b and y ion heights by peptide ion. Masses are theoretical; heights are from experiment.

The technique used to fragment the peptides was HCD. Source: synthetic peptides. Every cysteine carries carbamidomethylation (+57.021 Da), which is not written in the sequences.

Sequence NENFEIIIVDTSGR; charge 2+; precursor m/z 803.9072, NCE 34
175.119 23 [y1+],
232.140 4 [y2+],
244.093 57 [b2+],
319.172 7 [y3+],
358.136 30 [b3+],
420.220 57 [y4+],
505.204 18 [b4+],
535.247 25 [y5+],
634.247 12 [b5+],
634.315 38 [y6+],
747.331 3 [b6+],
747.400 73 [y7+],
860.484 100 [y8+],
973.568 65 [y9+],
1102.610 59 [y10+],
1249.679 32 [y11+],
1363.722 27 [y12+]

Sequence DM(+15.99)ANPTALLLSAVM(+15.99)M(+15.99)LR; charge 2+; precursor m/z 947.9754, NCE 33
175.119 83 [y1+],
263.070 100 [b2+],
334.107 27 [b3+],
448.150 33 [b4+],
839.411 23 [y7+],
952.495 22 [y8+],
1065.579 26 [y9+]

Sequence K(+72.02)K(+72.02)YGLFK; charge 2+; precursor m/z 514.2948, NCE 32
147.113 99 [y1+],
294.181 77 [y2+],
311.166 1 [b4++],
314.179 2 [y5++],
401.239 53 [b2+],
407.265 15 [y3+],
414.237 8 [y6++],
464.287 38 [y4+],
564.303 22 [b3+],
621.324 25 [b4+],
627.350 100 [y5+],
734.408 30 [b5+],
827.466 59 [y6+],
881.477 3 [b6+]

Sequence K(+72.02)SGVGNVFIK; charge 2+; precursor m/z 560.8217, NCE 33
147.113 26 [y1+],
260.197 19 [y2+],
288.155 32 [b2+],
308.158 1 [b6++],
339.203 1 [y6++],
345.177 31 [b3+],
357.693 1 [b7++],
407.265 39 [y3+],
417.248 4 [y8++],
444.245 7 [b4+],
501.267 1 [b5+],
506.334 9 [y4+],
615.310 7 [b6+],
620.377 5 [y5+],
677.398 55 [y6+],
714.378 14 [b7+],
776.466 13 [y7+],
833.488 100 [y8+],
861.446 3 [b8+],
920.520 95 [y9+],
974.531 1 [b9+]

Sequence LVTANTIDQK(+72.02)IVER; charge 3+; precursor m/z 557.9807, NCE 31
175.119 54 [y1+],
202.119 7 [y3++],
213.160 60 [b2+],
258.661 8 [y4++],
304.162 40 [y2+],
314.207 15 [b3+],
358.719 12 [y5++],
385.245 5 [b4+],
403.230 87 [y3+],
422.748 6 [y6++],
480.261 8 [y7++],
499.287 13 [b5+],
516.314 100 [y4+],
536.803 1 [y8++],
578.814 3 [b10++],
587.327 1 [y9++],
600.335 24 [b6+],
644.349 1 [y10++],
713.419 6 [b7+],
716.430 45 [y5+],
779.925 5 [y13++],
828.446 10 [b8+],
844.489 31 [y6+],
956.505 5 [b9+],
959.516 97 [y7+],
1072.600 12 [y8+],
1156.621 3 [b10+],
1173.647 3 [y9+],
1269.705 1 [b11+],
1287.690 2 [y10+],
1358.727 1 [y11+]

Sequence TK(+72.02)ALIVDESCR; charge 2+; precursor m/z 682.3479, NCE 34
175.119 10 [y1+],
302.171 73 [b2+],
373.208 100 [b3+],
486.292 21 [b4+],
599.376 3 [b5+]

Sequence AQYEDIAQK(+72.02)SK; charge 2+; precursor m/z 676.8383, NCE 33
147.113 9 [y1+],
200.103 100 [b2+],
234.145 17 [y2+],
363.166 11 [b3+],
434.261 45 [y3+],
492.209 2 [b4+],
562.320 24 [y4+],
607.236 2 [b5+],
633.357 62 [y5+],
641.320 2 [y10++],
720.320 5 [b6+],
746.441 33 [y6+],
861.468 52 [y7+],
990.510 36 [y8+],
1153.573 80 [y9+]

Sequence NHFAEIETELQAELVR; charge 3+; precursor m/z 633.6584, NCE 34
175.119 100 [y1+],
252.109 35 [b2+],
274.187 18 [y2+],
294.179 5 [y5++],
358.208 6 [y6++],
387.271 22 [y3+],
399.178 24 [b3+],
470.215 16 [b4+],
516.314 31 [y4+],
587.351 79 [y5+],
599.257 65 [b5+],
712.341 34 [b6+],
715.410 89 [y6+],
828.494 55 [y7+],
841.384 30 [b7+],
957.536 23 [y8+],
1058.584 19 [y9+],
1071.474 20 [b9+]

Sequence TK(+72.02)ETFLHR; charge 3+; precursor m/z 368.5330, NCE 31
156.593 7 [y2++],
175.119 100 [y1+],
266.634 1 [b4++],
286.669 8 [y4++],
302.171 22 [b2+],
312.178 55 [y2+],
337.193 10 [y5++],
401.714 1 [y6++],
425.262 47 [y3+],
431.214 17 [b3+],
465.240 2 [b7++],
501.772 6 [y7++],
532.261 18 [b4+],
572.330 16 [y4+],
673.378 12 [y5+],
679.330 1 [b5+],
802.421 9 [y6+]

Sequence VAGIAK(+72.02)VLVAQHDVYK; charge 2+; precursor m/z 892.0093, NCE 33
147.113 27 [y1+],
171.113 40 [b2+],
228.134 84 [b3+],
310.176 27 [y2+],
341.218 24 [b4+],
409.245 13 [y3+],
412.255 19 [b5+],
524.271 13 [y4+],
612.372 47 [b6+],
661.330 45 [y5+],
711.440 20 [b7+],
789.389 23 [y6+],
824.524 8 [b8+],
860.426 82 [y7+],
959.495 70 [y8+],
1072.579 100 [y9+],
1171.647 82 [y10+],
1371.763 52 [y11+],
1442.800 63 [y12+],
1473.842 7 [b14+]

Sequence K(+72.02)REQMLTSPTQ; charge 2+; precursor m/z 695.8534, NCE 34
147.076 59 [y1+],
248.124 39 [y2+],
345.177 100 [y3+],
357.224 3 [b2+],
373.187 4 [b5++],
429.729 3 [b6++],
432.209 23 [y4+],
480.253 2 [b7++],
486.267 4 [b3+],
533.257 2 [y5+],
614.326 10 [b4+],
646.341 1 [y6+],
745.366 26 [b5+],
858.450 39 [b6+],
959.498 39 [b7+],
1046.530 98 [b8+],
1143.583 2 [b9+],
1244.630 16 [b10+]

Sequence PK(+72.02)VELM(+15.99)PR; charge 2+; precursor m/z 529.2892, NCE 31
175.119 52 [y1+],
272.172 100 [y2+],
298.176 37 [b2+],
397.245 10 [b3+],
419.207 6 [y3+],
480.763 3 [y7++],
526.287 10 [b4+],
532.291 3 [y4+],
639.371 5 [b5+],
661.334 26 [y5+],
760.402 43 [y6+],
883.459 1 [b7+],
960.518 13 [y7+]